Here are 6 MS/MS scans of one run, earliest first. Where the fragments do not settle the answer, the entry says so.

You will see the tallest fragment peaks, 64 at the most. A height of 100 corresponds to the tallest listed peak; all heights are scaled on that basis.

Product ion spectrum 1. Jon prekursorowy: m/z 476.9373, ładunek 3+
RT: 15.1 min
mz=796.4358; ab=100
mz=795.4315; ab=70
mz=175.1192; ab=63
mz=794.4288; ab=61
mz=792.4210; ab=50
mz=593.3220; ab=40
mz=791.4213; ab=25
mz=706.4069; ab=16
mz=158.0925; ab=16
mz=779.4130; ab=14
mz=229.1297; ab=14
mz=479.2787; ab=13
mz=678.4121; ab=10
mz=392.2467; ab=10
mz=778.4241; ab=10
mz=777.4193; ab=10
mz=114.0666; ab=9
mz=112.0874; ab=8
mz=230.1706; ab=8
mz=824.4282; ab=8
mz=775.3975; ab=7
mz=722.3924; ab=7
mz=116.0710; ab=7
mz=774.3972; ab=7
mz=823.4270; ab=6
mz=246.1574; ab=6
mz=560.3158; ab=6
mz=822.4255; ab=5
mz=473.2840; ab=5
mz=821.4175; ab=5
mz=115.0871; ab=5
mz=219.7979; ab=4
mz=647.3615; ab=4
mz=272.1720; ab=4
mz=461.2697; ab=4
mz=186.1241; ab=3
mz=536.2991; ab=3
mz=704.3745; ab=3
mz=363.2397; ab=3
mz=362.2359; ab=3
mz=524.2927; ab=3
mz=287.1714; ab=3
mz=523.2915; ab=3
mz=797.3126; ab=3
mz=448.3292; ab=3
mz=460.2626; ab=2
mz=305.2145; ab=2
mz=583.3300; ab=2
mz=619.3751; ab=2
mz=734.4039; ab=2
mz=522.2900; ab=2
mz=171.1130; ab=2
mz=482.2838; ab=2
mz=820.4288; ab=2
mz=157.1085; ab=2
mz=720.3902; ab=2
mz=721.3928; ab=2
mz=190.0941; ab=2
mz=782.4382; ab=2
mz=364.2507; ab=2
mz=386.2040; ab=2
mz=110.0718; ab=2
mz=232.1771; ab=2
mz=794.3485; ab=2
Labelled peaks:
175.1192,y1
246.1574,y2
482.2838,y4
583.3300,y5
392.2467,b1
479.2787,b2
157.1085,y1-H2O
158.0925,y1-NH3
229.1297,y2-NH3
461.2697,b2-H2O
364.2507,a1
110.0718,imm. H
112.0874,imm. R-NH3
305.2145,intact tag
Proposed peptide: (tmtpro)-SSPAPTTHVAR isolated at M+1
Chance of being right: 0.99
Formula: C55[13C]7H103N17[15N]2O19
Matched intensity: 21%
Backbone bonds with an ion: 6 of 10
Precursor neutral mass: 1427.790 Da (M+1 peak)

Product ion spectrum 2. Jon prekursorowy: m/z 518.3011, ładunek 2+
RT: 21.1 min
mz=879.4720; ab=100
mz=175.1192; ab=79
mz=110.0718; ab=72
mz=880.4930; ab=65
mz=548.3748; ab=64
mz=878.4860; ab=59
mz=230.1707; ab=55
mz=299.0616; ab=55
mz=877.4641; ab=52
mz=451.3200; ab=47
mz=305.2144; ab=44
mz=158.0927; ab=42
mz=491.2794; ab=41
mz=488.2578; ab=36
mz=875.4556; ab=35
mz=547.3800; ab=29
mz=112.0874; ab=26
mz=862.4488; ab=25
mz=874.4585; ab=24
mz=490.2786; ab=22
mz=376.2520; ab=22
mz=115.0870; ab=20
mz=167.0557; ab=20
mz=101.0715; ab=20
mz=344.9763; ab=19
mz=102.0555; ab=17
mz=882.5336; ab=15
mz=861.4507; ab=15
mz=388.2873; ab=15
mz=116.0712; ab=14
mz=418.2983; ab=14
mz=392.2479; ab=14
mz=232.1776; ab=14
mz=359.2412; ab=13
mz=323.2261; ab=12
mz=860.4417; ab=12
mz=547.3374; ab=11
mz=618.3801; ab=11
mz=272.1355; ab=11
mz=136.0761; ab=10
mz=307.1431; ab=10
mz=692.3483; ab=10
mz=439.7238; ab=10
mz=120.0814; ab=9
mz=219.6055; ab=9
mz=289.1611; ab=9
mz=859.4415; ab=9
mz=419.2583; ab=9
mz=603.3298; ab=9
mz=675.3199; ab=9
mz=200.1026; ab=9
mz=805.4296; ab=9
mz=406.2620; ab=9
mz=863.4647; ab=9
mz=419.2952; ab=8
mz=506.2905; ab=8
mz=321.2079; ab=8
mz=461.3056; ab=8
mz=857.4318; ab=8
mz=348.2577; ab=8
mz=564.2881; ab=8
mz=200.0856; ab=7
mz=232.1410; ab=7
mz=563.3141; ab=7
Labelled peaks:
175.1192,y1
232.1410,y2
289.1611,y3
488.2578,y5
418.2983,b1
547.3374,b2
618.3801,b3
158.0927,y1-NH3
272.1355,y3-NH3
101.0715,imm. Q
102.0555,imm. E
112.0874,imm. R-NH3
305.2144,intact tag
Proposed peptide: (tmtpro)-LEAQGGR isolated at M+1
Chance of being right: 0.70
Precursor neutral mass: 1034.588 Da (M+1 peak)

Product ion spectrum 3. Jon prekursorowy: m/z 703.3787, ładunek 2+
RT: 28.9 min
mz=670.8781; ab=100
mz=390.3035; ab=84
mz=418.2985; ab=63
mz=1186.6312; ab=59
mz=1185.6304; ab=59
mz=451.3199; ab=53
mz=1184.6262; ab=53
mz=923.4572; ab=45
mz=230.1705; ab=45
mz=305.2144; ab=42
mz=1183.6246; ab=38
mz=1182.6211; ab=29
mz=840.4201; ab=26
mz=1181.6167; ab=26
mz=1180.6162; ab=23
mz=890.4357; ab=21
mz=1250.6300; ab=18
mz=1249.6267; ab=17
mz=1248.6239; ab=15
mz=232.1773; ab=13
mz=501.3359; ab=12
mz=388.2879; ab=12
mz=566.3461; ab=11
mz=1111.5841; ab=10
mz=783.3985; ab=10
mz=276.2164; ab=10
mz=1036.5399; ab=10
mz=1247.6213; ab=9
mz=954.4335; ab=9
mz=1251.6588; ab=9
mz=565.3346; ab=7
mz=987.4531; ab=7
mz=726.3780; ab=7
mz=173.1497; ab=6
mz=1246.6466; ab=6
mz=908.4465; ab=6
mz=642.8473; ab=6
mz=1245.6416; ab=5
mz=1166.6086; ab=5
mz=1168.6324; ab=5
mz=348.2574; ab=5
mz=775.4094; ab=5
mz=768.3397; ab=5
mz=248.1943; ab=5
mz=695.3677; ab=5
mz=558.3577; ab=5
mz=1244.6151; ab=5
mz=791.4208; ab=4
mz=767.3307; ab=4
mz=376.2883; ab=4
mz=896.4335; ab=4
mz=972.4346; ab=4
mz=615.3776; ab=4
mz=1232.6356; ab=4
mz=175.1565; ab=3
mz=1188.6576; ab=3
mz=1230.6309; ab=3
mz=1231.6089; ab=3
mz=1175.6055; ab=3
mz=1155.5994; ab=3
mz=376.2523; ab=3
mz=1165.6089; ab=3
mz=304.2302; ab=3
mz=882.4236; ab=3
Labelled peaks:
451.3199,y1
566.3461,y2
726.3780,y3
783.3985,y4
840.4201,y5
987.4531,y6
418.2985,b1
565.3346,b2
954.4335,b6
923.4572,y6-CH4SO
501.3359,b2-CH4SO
558.3577,b3-CH4SO
615.3776,b4-CH4SO
775.4094,b5-CH4SO
890.4357,b6-CH4SO
390.3035,a1
670.8781,p-CH4SO++
305.2144,intact tag
Proposed peptide: (tmtpro)-IM(ox)GGC(cam)DK(tmtpro) isolated at M+1
Chance of being right: 0.99
Formula: C46[13C]14H103N11[15N]4O18S2
Matched intensity: 47%
Backbone bonds with an ion: 6 of 6
Precursor neutral mass: 1404.743 Da (M+1 peak)

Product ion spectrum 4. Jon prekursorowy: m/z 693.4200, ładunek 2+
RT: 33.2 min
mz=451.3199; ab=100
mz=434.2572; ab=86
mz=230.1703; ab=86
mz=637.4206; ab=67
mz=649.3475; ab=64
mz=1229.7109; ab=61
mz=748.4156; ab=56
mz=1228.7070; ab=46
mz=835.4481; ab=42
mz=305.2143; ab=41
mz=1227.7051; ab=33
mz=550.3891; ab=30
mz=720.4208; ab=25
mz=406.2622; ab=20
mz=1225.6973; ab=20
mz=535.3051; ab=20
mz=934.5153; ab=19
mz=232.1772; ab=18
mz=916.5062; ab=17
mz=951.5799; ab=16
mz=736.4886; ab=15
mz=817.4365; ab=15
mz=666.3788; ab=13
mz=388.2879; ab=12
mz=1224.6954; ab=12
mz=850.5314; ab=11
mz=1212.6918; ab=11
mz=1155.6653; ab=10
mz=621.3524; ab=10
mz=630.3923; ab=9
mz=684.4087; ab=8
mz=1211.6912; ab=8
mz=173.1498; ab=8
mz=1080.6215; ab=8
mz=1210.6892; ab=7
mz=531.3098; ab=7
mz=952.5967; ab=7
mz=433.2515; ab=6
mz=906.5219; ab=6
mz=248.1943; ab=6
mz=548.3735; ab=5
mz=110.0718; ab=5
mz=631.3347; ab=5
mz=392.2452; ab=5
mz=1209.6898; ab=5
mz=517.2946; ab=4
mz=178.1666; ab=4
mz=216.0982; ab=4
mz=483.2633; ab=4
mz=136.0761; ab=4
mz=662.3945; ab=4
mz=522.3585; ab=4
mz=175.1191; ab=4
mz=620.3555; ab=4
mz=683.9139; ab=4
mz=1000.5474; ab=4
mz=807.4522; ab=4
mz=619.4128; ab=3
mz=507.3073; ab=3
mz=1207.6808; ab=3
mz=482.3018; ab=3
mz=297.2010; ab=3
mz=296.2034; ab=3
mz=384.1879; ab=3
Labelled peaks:
451.3199,y1
550.3891,y2
637.4206,y3
736.4886,y4
850.5314,y5
951.5799,y6
434.2572,b1
535.3051,b2
649.3475,b3
748.4156,b4
835.4481,b5
934.5153,b6
619.4128,y3-H2O
517.2946,b2-H2O
631.3347,b3-H2O
817.4365,b5-H2O
916.5062,b6-H2O
406.2622,a1
507.3073,a2
621.3524,a3
720.4208,a4
807.4522,a5
906.5219,a6
683.9139,p-H2O++
684.4087,p-NH3++
216.0982,int(TN)
305.2143,intact tag
Proposed peptide: (tmtpro)-ETNVSVK(tmtpro) isolated at M+1
Chance of being right: 0.99
Formula: C48[13C]14H107N11[15N]4O19
Matched intensity: 60%
Backbone bonds with an ion: 6 of 6
Precursor neutral mass: 1384.825 Da (M+1 peak)

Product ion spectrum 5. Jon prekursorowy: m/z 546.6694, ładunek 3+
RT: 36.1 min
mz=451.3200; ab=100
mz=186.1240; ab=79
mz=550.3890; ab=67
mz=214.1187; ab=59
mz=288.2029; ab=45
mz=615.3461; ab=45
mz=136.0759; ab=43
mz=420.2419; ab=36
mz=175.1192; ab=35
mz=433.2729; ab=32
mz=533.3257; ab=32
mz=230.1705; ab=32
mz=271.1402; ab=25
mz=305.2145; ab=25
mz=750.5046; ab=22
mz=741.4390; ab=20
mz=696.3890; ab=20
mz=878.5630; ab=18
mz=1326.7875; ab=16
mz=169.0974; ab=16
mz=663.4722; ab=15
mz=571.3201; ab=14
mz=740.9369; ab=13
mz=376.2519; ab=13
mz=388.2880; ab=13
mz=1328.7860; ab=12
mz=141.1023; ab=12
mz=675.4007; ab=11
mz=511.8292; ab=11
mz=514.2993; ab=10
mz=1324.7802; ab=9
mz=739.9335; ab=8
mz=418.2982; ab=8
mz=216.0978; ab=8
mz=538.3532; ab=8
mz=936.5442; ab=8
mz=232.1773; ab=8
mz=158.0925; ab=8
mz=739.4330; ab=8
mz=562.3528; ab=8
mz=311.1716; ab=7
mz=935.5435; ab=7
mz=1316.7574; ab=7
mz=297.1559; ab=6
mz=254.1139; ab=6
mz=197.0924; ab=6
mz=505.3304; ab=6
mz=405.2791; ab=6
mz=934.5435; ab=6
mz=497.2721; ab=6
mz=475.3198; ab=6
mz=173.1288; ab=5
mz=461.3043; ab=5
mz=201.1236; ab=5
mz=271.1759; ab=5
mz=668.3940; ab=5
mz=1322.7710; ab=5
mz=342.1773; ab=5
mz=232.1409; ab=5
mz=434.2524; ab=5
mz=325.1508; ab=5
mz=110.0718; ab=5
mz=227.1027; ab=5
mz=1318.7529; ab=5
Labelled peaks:
175.1192,y1
288.2029,y2
514.2993,y4
615.3461,y5
376.2519,b1
475.3198,b2
511.8292,b4++
562.3528,b5++
675.4007,b7++
158.0925,y1-NH3
271.1759,y2-NH3
497.2721,y4-NH3
305.2145,intact tag
Proposed peptide: (tmtpro)-AVK(tmtpro)DTPELR isolated at M+1
Chance of being right: 0.99
Formula: C60[13C]14H127N15[15N]4O21
Matched intensity: 20%
Backbone bonds with an ion: 6 of 8
Precursor neutral mass: 1636.986 Da (M+1 peak)

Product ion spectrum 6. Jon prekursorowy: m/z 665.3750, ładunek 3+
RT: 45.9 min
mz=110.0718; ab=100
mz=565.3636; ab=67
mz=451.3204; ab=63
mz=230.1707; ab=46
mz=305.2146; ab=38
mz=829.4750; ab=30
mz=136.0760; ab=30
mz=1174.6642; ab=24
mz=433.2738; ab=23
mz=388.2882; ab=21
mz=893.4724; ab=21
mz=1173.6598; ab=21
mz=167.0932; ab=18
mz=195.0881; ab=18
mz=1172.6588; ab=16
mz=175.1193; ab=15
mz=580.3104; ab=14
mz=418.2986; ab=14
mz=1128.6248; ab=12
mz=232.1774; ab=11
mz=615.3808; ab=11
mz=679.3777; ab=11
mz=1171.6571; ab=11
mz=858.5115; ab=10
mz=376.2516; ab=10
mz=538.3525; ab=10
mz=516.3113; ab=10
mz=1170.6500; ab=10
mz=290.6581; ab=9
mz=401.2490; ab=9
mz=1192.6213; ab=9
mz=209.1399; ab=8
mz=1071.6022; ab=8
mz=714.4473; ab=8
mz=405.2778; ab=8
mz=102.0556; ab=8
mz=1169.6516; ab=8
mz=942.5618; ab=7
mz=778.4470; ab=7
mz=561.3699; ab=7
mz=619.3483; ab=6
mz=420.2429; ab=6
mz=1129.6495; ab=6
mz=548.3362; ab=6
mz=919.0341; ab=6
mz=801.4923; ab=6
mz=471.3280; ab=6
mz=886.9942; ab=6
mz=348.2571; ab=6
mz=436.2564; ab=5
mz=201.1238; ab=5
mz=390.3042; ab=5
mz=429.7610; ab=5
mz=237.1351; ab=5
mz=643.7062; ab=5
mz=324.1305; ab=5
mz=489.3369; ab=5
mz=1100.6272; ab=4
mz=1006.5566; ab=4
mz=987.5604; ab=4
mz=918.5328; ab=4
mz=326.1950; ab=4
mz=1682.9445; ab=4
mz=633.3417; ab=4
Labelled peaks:
451.3204,y1
565.3636,y2
801.4923,y4
401.2490,y4++
858.5115,y5
429.7610,y5++
987.5604,y6
433.2738,b1
580.3104,b2
679.3777,b3
778.4470,b4
893.4724,b5
1006.5566,b6
1192.6213,b8
548.3362,y2-NH3
516.3113,b2-CH4SO
615.3808,b3-CH4SO
714.4473,b4-CH4SO
829.4750,b5-CH4SO
942.5618,b6-CH4SO
1071.6022,b7-CH4SO
1128.6248,b8-CH4SO
405.2778,a1
643.7062,p-CH4SO+++
167.0932,int(GH-CO)
195.0881,int(GH)
209.1399,int(HV-CO)
237.1351,int(HV)
324.1305,int(EGH)
102.0556,imm. E
110.0718,imm. H
305.2146,intact tag
Proposed peptide: (tmtpro)-QM(ox)VVDIEGHVNK(tmtpro) isolated at M+1
Chance of being right: 0.99
Formula: C74[13C]14H147N19[15N]4O26S
Matched intensity: 62%
Backbone bonds with an ion: 10 of 11
Precursor neutral mass: 1993.103 Da (M+1 peak)

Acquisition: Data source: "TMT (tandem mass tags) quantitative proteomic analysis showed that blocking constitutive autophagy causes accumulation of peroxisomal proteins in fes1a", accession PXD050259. In terms of species, the sample is from Arabidopsis thaliana. The sample: material: seedlings; medium: MS solid medium. Proteolytic enzyme: trypsin. MS2 spectra: HCD, acquired on Q Exactive HF.